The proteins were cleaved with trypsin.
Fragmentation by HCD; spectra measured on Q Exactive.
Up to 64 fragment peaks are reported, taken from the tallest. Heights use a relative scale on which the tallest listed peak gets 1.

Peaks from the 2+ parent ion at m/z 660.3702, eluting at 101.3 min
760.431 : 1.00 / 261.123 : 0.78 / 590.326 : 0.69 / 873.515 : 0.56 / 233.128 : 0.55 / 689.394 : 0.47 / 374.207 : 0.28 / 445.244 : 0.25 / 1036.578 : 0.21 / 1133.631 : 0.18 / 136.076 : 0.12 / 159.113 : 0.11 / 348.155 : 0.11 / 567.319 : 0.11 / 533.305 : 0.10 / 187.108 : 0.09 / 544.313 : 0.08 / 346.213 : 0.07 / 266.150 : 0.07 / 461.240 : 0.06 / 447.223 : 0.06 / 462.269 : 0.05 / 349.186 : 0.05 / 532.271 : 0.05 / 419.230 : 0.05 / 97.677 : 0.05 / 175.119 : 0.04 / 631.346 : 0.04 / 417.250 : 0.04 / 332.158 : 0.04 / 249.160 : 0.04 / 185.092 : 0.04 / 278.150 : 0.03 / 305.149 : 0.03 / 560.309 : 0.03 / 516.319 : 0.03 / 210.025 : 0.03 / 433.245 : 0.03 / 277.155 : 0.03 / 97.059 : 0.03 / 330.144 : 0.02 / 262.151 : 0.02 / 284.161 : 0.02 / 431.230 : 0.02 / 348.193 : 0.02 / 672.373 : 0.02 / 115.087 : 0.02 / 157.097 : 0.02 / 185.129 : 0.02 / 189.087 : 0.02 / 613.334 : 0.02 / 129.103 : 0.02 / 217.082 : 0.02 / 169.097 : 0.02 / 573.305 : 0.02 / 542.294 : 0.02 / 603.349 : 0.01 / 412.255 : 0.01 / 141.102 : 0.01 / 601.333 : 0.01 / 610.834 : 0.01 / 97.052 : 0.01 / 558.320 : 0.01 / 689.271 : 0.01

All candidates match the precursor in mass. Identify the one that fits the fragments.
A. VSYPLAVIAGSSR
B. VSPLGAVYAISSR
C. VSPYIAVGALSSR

The answer is C. The counts of b and y ions that match are 14 for A, 11 for B and 18 for C.

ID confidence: high
Peak assignments: internal-VG-CO (129.103), immonium Y (136.076), internal-VG (157.097), a(2) (159.113), b(2)-H2O (169.097), y(1) (175.119), internal-SP (185.092), internal-IA (185.129), b(2) (187.108), internal-PY-CO (233.128), internal-YI-CO (249.160), internal-PY (261.123), y(2) (262.151), b(3)-H2O (266.150), internal-YI (277.155), b(3) (284.161), internal-SPY-H2O (330.144), y(3)-NH3 (332.158), internal-SPY (348.155), internal-YIA (348.193), y(3) (349.186), internal-PYI (374.207), a(4) (419.230), y(4)-NH3 (445.244), b(4) (447.223), internal-SPYI (461.240), y(4) (462.269), y(5) (533.305), b(5)-H2O (542.294), internal-PYIAV (544.313), b(5) (560.309), y(11)++ (567.319), y(6)-NH3 (573.305), y(6) (590.326), internal-PYIAVG (601.333), a(6) (603.349), y(12)++ (610.834), b(6)-H2O (613.334), b(6) (631.346), y(7)-NH3 (672.373), y(7) (689.394), y(8) (760.431), y(9) (873.515), y(10) (1036.578), y(11) (1133.631)